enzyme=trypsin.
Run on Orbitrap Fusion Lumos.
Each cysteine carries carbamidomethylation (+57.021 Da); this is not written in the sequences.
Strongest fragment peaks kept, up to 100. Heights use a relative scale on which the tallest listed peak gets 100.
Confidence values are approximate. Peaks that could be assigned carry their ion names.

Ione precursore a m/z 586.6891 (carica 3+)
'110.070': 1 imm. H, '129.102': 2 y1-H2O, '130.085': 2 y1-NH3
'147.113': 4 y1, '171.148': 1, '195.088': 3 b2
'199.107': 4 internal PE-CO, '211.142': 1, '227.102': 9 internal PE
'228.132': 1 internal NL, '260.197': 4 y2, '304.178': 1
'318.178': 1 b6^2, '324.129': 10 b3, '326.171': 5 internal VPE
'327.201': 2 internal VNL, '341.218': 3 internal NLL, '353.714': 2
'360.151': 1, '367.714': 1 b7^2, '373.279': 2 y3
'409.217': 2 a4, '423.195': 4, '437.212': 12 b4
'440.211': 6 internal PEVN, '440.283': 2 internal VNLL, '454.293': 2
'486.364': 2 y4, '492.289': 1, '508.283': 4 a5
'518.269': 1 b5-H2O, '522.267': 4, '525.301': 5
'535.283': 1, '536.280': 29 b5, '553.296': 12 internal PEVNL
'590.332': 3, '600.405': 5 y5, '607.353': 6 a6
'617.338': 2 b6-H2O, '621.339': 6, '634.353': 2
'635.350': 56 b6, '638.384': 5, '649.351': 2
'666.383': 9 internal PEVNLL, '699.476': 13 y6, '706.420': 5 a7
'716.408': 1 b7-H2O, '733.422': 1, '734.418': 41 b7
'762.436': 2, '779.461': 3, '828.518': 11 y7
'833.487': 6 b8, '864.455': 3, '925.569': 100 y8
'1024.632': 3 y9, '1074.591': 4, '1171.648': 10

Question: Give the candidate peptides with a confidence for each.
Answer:
  GHEIVVVVPEVNLLLK (prob. 99%)

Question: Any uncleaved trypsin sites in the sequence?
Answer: Count: 0.

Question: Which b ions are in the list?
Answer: b2, b3, b4, b5, b6, b7 and b8.